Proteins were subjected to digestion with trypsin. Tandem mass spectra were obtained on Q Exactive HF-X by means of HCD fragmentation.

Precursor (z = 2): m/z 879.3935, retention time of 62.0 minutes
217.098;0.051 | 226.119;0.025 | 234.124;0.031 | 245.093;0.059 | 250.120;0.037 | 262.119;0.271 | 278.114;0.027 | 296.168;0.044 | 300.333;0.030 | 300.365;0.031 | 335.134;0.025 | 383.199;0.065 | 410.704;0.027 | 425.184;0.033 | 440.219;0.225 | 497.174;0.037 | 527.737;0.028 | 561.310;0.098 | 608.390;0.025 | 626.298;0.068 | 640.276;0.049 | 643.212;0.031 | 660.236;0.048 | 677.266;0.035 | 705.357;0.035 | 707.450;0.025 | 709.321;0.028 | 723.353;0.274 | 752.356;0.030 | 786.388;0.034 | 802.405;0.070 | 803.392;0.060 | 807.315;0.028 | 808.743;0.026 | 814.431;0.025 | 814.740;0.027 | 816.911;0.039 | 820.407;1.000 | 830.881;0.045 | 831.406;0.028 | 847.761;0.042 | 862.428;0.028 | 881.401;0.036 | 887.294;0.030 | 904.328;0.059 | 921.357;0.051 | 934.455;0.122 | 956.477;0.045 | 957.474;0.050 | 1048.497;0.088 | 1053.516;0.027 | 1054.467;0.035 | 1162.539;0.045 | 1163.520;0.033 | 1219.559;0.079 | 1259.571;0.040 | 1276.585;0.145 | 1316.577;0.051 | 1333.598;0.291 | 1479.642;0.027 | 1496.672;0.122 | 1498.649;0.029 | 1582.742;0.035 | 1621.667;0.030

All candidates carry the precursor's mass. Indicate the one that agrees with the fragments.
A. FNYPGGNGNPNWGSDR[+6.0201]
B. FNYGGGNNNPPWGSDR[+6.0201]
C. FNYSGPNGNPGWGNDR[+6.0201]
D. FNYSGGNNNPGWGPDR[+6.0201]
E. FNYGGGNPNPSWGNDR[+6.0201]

Option B. Compare the matched b and y ions: 8 for A, 15 for B, 5 for C, 5 for D and 9 for E.

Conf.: confident
Fragment assignments: 234.124 -> a2, 245.093 -> b2-NH3, 250.120 -> int(NY-CO), 262.119 -> b2, 278.114 -> int(NY), 296.168 -> y2, 335.134 -> int(NYG), 383.199 -> y3, 425.184 -> b3, 440.219 -> y4, 626.298 -> y5, 640.276 -> int(PPWGSD), 723.353 -> y6, 802.405 -> y7-H2O, 803.392 -> y7-NH3, 807.315 -> b8-NH3, 820.407 -> y7, 921.357 -> b9-NH3, 934.455 -> y8, 1048.497 -> y9, 1162.539 -> y10, 1219.559 -> y11, 1259.571 -> y12-NH3, 1276.585 -> y12, 1316.577 -> y13-NH3, 1333.598 -> y13, 1479.642 -> y14-NH3, 1496.672 -> y14